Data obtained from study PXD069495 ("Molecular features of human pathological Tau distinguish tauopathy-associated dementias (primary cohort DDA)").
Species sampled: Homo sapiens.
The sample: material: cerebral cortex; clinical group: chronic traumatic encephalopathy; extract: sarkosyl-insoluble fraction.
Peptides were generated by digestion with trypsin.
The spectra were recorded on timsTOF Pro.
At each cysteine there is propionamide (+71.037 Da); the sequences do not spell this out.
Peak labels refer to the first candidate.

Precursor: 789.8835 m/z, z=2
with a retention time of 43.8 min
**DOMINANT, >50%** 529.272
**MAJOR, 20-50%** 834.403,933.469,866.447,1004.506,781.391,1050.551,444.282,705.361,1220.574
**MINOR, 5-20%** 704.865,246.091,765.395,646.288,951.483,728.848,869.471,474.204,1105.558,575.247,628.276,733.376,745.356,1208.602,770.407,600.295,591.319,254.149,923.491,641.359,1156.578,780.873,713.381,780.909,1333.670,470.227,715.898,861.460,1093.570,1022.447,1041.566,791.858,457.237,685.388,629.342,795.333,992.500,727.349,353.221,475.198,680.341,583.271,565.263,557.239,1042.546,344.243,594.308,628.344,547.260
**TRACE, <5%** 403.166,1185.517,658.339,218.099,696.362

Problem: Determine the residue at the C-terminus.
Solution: Residue: lysine (K).

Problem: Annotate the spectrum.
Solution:
444.282,y_4
591.319,y_5 +M[+15.9949]
705.361,y_6 +N
834.403,y_7 +E
933.469,y_8 +V
1004.506,y_9 +A
1105.558,y_10 +T
1220.574,y_11 +D
1333.670,y_12 +L
246.091,b_2 +AC
474.204,b_4 +LD
575.247,b_5 +T
646.288,b_6 +A
745.356,b_7 +V
641.359,y_6-CH4SO
770.407,y_7-CH4SO
869.471,y_8-CH4SO
1041.566,y_10-CH4SO
658.339,y_12-H2O++
557.239,b_5-H2O
628.276,b_6-H2O
727.349,b_7-H2O
218.099,a_2
780.873,precursor-H2O++
403.166,CLD internal

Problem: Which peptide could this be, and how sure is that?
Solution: ACLDTAVENM[+15.9949]PSLK
Est. probability: 99%
Further peaks fit a co-eluting peptide: IGSLDNITHVPGGGNK [z=2] - y_6 529.272, b_6 600.295, y_7 628.344, b_7 713.381, y_9 866.447, y_11 1093.570, y_12 1208.602